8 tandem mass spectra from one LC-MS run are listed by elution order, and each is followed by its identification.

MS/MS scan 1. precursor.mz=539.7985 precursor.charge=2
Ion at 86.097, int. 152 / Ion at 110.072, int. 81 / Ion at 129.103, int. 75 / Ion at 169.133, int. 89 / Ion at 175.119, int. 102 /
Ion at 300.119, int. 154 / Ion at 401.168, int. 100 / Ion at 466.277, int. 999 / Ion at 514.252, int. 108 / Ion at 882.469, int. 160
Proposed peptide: VPSDTLPPPR
Chance of being right: 0.90
Precursor error: +0.5 ppm
Matched intensity: 92%
Assignments:
Ion at 86.097, int. 152 (Imm-L/I) / Ion at 110.072, int. 81 (none) / Ion at 129.103, int. 75 (none) / Ion at 169.133, int. 89 (a2+) / Ion at 175.119, int. 102 (y1+) /
Ion at 300.119, int. 154 (PSD internal) / Ion at 401.168, int. 100 (PSDT internal) / Ion at 466.277, int. 999 (y4+) / Ion at 514.252, int. 108 (PSDTL internal) / Ion at 882.469, int. 160 (y8+)

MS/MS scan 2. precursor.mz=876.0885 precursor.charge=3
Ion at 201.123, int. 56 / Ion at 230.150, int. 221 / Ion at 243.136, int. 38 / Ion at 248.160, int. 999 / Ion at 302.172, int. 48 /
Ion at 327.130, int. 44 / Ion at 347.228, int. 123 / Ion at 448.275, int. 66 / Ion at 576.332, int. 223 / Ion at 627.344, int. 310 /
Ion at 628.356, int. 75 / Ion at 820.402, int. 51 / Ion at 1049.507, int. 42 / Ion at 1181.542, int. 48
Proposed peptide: IELRDERESSAYEVEEDGATVTK
Chance of being right: 0.90
Precursor error: +1.2 ppm
Matched intensity: 93%
Assignments:
Ion at 201.123, int. 56 (TV internal) / Ion at 230.150, int. 221 (y2-H2O+) / Ion at 243.136, int. 38 (b2+) / Ion at 248.160, int. 999 (y2+) / Ion at 302.172, int. 48 (TVT internal) /
Ion at 327.130, int. 44 (none) / Ion at 347.228, int. 123 (y3+) / Ion at 448.275, int. 66 (y4+) / Ion at 576.332, int. 223 (y6+) / Ion at 627.344, int. 310 (b5+) /
Ion at 628.356, int. 75 (none) / Ion at 820.402, int. 51 (y8+) / Ion at 1049.507, int. 42 (none) / Ion at 1181.542, int. 48 (b21-NH3++)

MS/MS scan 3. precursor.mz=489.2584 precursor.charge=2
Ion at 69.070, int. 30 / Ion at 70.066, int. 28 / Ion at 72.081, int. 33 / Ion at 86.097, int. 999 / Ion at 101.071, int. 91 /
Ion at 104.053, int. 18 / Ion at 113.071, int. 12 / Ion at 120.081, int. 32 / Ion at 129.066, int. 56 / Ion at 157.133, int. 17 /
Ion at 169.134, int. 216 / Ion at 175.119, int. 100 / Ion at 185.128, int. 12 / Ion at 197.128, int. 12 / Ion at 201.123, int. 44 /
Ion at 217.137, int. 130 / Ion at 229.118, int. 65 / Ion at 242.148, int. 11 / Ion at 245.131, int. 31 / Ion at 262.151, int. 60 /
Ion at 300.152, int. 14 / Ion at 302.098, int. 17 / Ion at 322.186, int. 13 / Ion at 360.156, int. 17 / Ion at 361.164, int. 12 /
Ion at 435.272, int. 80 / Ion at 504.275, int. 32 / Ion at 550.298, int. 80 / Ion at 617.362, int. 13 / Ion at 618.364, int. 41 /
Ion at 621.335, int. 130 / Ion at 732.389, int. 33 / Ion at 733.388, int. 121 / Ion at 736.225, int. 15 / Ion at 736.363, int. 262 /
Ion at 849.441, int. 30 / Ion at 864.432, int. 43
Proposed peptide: GAIDADLFR
Chance of being right: 0.99
Precursor error: +4.5 ppm
Matched intensity: 69%
Assignments:
Ion at 69.070, int. 30 (none) / Ion at 70.066, int. 28 (none) / Ion at 72.081, int. 33 (none) / Ion at 86.097, int. 999 (Imm-L/I) / Ion at 101.071, int. 91 (a2+) /
Ion at 104.053, int. 18 (none) / Ion at 113.071, int. 12 (none) / Ion at 120.081, int. 32 (Imm-F) / Ion at 129.066, int. 56 (b2+) / Ion at 157.133, int. 17 (AI-CO internal) /
Ion at 169.134, int. 216 (none) / Ion at 175.119, int. 100 (y1+) / Ion at 185.128, int. 12 (AI internal) / Ion at 197.128, int. 12 (none) / Ion at 201.123, int. 44 (ID-CO internal) /
Ion at 217.137, int. 130 (none) / Ion at 229.118, int. 65 (ID internal) / Ion at 242.148, int. 11 (b3+) / Ion at 245.131, int. 31 (none) / Ion at 262.151, int. 60 (none) /
Ion at 300.152, int. 14 (none) / Ion at 302.098, int. 17 (DAD internal) / Ion at 322.186, int. 13 (y2+) / Ion at 360.156, int. 17 (none) / Ion at 361.164, int. 12 (none) /
Ion at 435.272, int. 80 (y3+) / Ion at 504.275, int. 32 (none) / Ion at 550.298, int. 80 (y4+) / Ion at 617.362, int. 13 (none) / Ion at 618.364, int. 41 (none) /
Ion at 621.335, int. 130 (y5+) / Ion at 732.389, int. 33 (none) / Ion at 733.388, int. 121 (none) / Ion at 736.225, int. 15 (none) / Ion at 736.363, int. 262 (y6+) /
Ion at 849.441, int. 30 (y7+) / Ion at 864.432, int. 43 (none)
Likely interfering peptide: LMDLLESR (2+), giving b2+ (245.131) | y2+ (262.151) | b3+ (360.156) | y4+ (504.275) | y5+ (617.362) | y6+ (732.389)

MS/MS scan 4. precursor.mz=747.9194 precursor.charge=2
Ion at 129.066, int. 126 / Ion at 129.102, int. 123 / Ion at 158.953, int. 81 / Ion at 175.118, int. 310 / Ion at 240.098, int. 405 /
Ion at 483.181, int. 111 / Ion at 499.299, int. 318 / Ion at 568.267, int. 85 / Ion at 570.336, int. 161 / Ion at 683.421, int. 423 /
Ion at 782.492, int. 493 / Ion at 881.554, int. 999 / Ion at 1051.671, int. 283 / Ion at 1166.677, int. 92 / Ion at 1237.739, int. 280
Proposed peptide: EQADGIVVLAPQVR
Chance of being right: 0.99
Precursor error: +2.7 ppm
Matched intensity: 90%
Assignments:
Ion at 129.066, int. 126 (none) / Ion at 129.102, int. 123 (none) / Ion at 158.953, int. 81 (none) / Ion at 175.118, int. 310 (y1+) / Ion at 240.098, int. 405 (b2-H2O+) /
Ion at 483.181, int. 111 (b5-H2O+) / Ion at 499.299, int. 318 (y4+) / Ion at 568.267, int. 85 (none) / Ion at 570.336, int. 161 (y5+) / Ion at 683.421, int. 423 (y6+) /
Ion at 782.492, int. 493 (y7+) / Ion at 881.554, int. 999 (y8+) / Ion at 1051.671, int. 283 (y10+) / Ion at 1166.677, int. 92 (y11+) / Ion at 1237.739, int. 280 (y12+)

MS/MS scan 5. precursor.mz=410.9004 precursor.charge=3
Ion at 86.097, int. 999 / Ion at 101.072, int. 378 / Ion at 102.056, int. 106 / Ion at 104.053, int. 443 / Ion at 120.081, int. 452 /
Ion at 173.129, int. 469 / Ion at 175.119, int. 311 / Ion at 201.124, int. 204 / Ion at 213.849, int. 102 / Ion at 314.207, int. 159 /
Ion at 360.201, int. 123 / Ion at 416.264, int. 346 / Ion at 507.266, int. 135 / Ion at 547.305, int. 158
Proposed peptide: TVLIQEMIQR
Chance of being right: 0.99
Precursor error: -0.7 ppm
Matched intensity: 81%
Assignments:
Ion at 86.097, int. 999 (Imm-L/I) / Ion at 101.072, int. 378 (Imm-Q) / Ion at 102.056, int. 106 (Imm-E) / Ion at 104.053, int. 443 (Imm-M) / Ion at 120.081, int. 452 (none) /
Ion at 173.129, int. 469 (a2+) / Ion at 175.119, int. 311 (y1+) / Ion at 201.124, int. 204 (b2+) / Ion at 213.849, int. 102 (none) / Ion at 314.207, int. 159 (b3+) /
Ion at 360.201, int. 123 (none) / Ion at 416.264, int. 346 (y3+) / Ion at 507.266, int. 135 (none) / Ion at 547.305, int. 158 (y4+)

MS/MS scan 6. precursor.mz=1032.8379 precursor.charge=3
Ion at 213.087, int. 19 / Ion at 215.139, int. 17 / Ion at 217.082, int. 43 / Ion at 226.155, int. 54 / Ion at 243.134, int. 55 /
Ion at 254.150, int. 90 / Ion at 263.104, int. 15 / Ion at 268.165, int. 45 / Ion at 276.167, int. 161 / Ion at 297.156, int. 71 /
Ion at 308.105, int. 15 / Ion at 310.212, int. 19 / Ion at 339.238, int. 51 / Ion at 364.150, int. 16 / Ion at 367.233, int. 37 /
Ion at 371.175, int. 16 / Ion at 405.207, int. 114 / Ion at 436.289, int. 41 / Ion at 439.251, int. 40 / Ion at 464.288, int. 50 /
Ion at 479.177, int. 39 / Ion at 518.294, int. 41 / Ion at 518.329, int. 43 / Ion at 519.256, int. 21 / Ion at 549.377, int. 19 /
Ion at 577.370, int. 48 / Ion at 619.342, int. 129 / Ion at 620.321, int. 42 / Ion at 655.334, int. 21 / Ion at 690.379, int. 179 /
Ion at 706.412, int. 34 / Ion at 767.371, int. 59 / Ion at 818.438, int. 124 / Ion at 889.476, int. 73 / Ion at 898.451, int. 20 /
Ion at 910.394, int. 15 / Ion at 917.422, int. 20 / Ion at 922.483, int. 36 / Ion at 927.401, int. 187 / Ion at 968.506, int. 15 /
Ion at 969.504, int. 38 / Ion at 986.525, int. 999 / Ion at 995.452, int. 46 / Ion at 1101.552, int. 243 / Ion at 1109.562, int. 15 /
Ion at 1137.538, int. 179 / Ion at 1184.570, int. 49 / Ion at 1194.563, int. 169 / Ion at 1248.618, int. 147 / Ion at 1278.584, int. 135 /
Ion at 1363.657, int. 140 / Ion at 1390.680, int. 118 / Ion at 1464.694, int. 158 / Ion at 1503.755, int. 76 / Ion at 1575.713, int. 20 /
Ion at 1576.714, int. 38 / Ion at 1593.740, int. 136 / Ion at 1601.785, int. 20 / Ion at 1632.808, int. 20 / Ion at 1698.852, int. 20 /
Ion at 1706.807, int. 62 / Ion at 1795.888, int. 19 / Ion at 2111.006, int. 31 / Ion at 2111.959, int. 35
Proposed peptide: AKGFDTFC[+57.0215]PLGPVIETDFDPAQATIETR
Chance of being right: 0.99
Precursor error: +0.3 ppm
Matched intensity: 84%
Assignments:
Ion at 213.087, int. 19 (DP internal) / Ion at 215.139, int. 17 (TI internal) / Ion at 217.082, int. 43 (DT internal) / Ion at 226.155, int. 54 (none) / Ion at 243.134, int. 55 (IE internal) /
Ion at 254.150, int. 90 (GPV internal) / Ion at 263.104, int. 15 (FD internal) / Ion at 268.165, int. 45 (PLG internal) / Ion at 276.167, int. 161 (y2+) / Ion at 297.156, int. 71 (PAQ internal) /
Ion at 308.105, int. 15 (FC[+57.0215] internal) / Ion at 310.212, int. 19 (PVI internal) / Ion at 339.238, int. 51 (none) / Ion at 364.150, int. 16 (FDT internal) / Ion at 367.233, int. 37 (LGPV internal) /
Ion at 371.175, int. 16 (C[+57.0215]PL internal) / Ion at 405.207, int. 114 (y3+) / Ion at 436.289, int. 41 (none) / Ion at 439.251, int. 40 (none) / Ion at 464.288, int. 50 (PLGPV internal) /
Ion at 479.177, int. 39 (TDFD internal) / Ion at 518.294, int. 41 (y4+) / Ion at 518.329, int. 43 (none) / Ion at 519.256, int. 21 (b5+) / Ion at 549.377, int. 19 (none) /
Ion at 577.370, int. 48 (PLGPVI internal) / Ion at 619.342, int. 129 (y5+) / Ion at 620.321, int. 42 (none) / Ion at 655.334, int. 21 (PVIETD internal) / Ion at 690.379, int. 179 (y6+) /
Ion at 706.412, int. 34 (none) / Ion at 767.371, int. 59 (b7+) / Ion at 818.438, int. 124 (y7+) / Ion at 889.476, int. 73 (y8+) / Ion at 898.451, int. 20 (none) /
Ion at 910.394, int. 15 (none) / Ion at 917.422, int. 20 (none) / Ion at 922.483, int. 36 (none) / Ion at 927.401, int. 187 (b8+) / Ion at 968.506, int. 15 (y9-H2O+) /
Ion at 969.504, int. 38 (y9-NH3+) / Ion at 986.525, int. 999 (y9+) / Ion at 995.452, int. 46 (none) / Ion at 1101.552, int. 243 (y10+) / Ion at 1109.562, int. 15 (none) /
Ion at 1137.538, int. 179 (b10+) / Ion at 1184.570, int. 49 (none) / Ion at 1194.563, int. 169 (b11+) / Ion at 1248.618, int. 147 (y11+) / Ion at 1278.584, int. 135 (none) /
Ion at 1363.657, int. 140 (y12+) / Ion at 1390.680, int. 118 (b13+) / Ion at 1464.694, int. 158 (y13+) / Ion at 1503.755, int. 76 (b14+) / Ion at 1575.713, int. 20 (y14-H2O+) /
Ion at 1576.714, int. 38 (y14-NH3+) / Ion at 1593.740, int. 136 (y14+) / Ion at 1601.785, int. 20 (none) / Ion at 1632.808, int. 20 (b15+) / Ion at 1698.852, int. 20 (none) /
Ion at 1706.807, int. 62 (y15+) / Ion at 1795.888, int. 19 (none) / Ion at 2111.006, int. 31 (none) / Ion at 2111.959, int. 35 (none)

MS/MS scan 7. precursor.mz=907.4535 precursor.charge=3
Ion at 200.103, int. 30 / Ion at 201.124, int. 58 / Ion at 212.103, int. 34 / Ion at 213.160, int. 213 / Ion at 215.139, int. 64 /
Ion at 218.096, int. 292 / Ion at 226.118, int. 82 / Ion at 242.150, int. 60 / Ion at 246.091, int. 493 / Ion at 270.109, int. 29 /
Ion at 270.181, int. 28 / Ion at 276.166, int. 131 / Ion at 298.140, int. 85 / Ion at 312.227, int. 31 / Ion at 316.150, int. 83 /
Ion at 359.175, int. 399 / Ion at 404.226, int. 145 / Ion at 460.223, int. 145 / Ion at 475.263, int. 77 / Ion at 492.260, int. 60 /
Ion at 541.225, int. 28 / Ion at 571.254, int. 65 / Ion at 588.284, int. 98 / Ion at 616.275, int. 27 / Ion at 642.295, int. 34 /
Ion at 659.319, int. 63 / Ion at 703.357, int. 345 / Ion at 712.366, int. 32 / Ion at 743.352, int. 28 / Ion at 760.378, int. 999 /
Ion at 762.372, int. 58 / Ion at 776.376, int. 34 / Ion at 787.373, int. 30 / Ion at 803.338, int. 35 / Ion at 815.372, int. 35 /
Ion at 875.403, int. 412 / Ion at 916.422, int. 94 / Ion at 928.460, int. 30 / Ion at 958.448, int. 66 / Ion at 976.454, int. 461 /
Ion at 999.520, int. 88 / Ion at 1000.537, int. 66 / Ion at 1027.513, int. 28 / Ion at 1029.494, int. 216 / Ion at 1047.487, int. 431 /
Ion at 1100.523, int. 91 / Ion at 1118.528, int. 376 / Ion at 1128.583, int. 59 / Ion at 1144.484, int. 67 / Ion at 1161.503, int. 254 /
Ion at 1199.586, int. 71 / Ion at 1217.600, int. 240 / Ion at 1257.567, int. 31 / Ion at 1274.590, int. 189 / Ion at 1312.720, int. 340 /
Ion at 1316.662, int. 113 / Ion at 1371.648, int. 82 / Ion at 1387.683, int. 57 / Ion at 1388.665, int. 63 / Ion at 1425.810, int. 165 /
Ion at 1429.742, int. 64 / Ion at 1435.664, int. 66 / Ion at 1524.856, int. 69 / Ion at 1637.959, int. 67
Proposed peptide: NMITGAAQM[+15.9949]DGAILVVAATDGPMAQTR via the M+1 peak
Chance of being right: 0.90
Matched intensity: 70%
Assignments:
Ion at 200.103, int. 30 (AQ internal) / Ion at 201.124, int. 58 (none) / Ion at 212.103, int. 34 (none) / Ion at 213.160, int. 213 (LV internal) / Ion at 215.139, int. 64 (IT internal) /
Ion at 218.096, int. 292 (a2+) / Ion at 226.118, int. 82 (none) / Ion at 242.150, int. 60 (GAI internal) / Ion at 246.091, int. 493 (b2+) / Ion at 270.109, int. 29 (DGP internal) /
Ion at 270.181, int. 28 (VVA internal) / Ion at 276.166, int. 131 (y2+) / Ion at 298.140, int. 85 (none) / Ion at 312.227, int. 31 (LVV internal) / Ion at 316.150, int. 83 (none) /
Ion at 359.175, int. 399 (b3+) / Ion at 404.226, int. 145 (y3+) / Ion at 460.223, int. 145 (b4+) / Ion at 475.263, int. 77 (y4+) / Ion at 492.260, int. 60 (none) /
Ion at 541.225, int. 28 (none) / Ion at 571.254, int. 65 (b6-NH3+) / Ion at 588.284, int. 98 (b6+) / Ion at 616.275, int. 27 (none) / Ion at 642.295, int. 34 (b7-NH3+) /
Ion at 659.319, int. 63 (b7+) / Ion at 703.357, int. 345 (y6+) / Ion at 712.366, int. 32 (none) / Ion at 743.352, int. 28 (y7-NH3+) / Ion at 760.378, int. 999 (y7+) /
Ion at 762.372, int. 58 (none) / Ion at 776.376, int. 34 (none) / Ion at 787.373, int. 30 (b8+) / Ion at 803.338, int. 35 (none) / Ion at 815.372, int. 35 (none) /
Ion at 875.403, int. 412 (y8+) / Ion at 916.422, int. 94 (none) / Ion at 928.460, int. 30 (none) / Ion at 958.448, int. 66 (y9-H2O+) / Ion at 976.454, int. 461 (y9+) /
Ion at 999.520, int. 88 (none) / Ion at 1000.537, int. 66 (none) / Ion at 1027.513, int. 28 (none) / Ion at 1029.494, int. 216 (none) / Ion at 1047.487, int. 431 (y10+) /
Ion at 1100.523, int. 91 (y11-H2O+) / Ion at 1118.528, int. 376 (y11+) / Ion at 1128.583, int. 59 (none) / Ion at 1144.484, int. 67 (none) / Ion at 1161.503, int. 254 (none) /
Ion at 1199.586, int. 71 (y12-H2O+) / Ion at 1217.600, int. 240 (y12+) / Ion at 1257.567, int. 31 (none) / Ion at 1274.590, int. 189 (none) / Ion at 1312.720, int. 340 (none) /
Ion at 1316.662, int. 113 (y13+) / Ion at 1371.648, int. 82 (none) / Ion at 1387.683, int. 57 (none) / Ion at 1388.665, int. 63 (none) / Ion at 1425.810, int. 165 (none) /
Ion at 1429.742, int. 64 (y14+) / Ion at 1435.664, int. 66 (none) / Ion at 1524.856, int. 69 (none) / Ion at 1637.959, int. 67 (none)

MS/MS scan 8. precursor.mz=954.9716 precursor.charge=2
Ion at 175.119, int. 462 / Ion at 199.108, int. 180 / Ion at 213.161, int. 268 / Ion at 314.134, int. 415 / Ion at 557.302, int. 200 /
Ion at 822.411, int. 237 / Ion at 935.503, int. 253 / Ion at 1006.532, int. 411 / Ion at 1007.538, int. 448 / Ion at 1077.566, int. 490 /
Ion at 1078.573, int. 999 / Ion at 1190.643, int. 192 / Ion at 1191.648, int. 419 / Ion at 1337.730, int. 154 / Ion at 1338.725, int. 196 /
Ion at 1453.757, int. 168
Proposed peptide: GSNPTDFLAAIENVAYAR
Chance of being right: 0.90
Precursor error: -4.8 ppm
Matched intensity: 63%
Assignments:
Ion at 175.119, int. 462 (y1+) / Ion at 199.108, int. 180 (PT internal) / Ion at 213.161, int. 268 (none) / Ion at 314.134, int. 415 (PTD internal) / Ion at 557.302, int. 200 (none) /
Ion at 822.411, int. 237 (y7+) / Ion at 935.503, int. 253 (y8+) / Ion at 1006.532, int. 411 (y9+) / Ion at 1007.538, int. 448 (y9+ iso1) / Ion at 1077.566, int. 490 (y10+) /
Ion at 1078.573, int. 999 (none) / Ion at 1190.643, int. 192 (y11+) / Ion at 1191.648, int. 419 (none) / Ion at 1337.730, int. 154 (y12+) / Ion at 1338.725, int. 196 (y12+ iso1) /
Ion at 1453.757, int. 168 (none)

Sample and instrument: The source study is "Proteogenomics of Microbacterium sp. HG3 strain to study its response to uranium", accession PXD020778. The specimen is from Microbacterium sp. The study examines the proteome of Microbacterium sp. HG3 exposed to 10 µM uranyl nitrate compared with unexposed control cultures. Samples were taken 30 min, 4 h and 24 h after exposure, and spectra were searched against a protein database derived from the strain's complete genome. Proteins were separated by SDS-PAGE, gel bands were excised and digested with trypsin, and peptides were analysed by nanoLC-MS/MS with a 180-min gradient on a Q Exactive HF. The sample: strain: HG3. Protease used: trypsin. Measured on Q Exactive HF.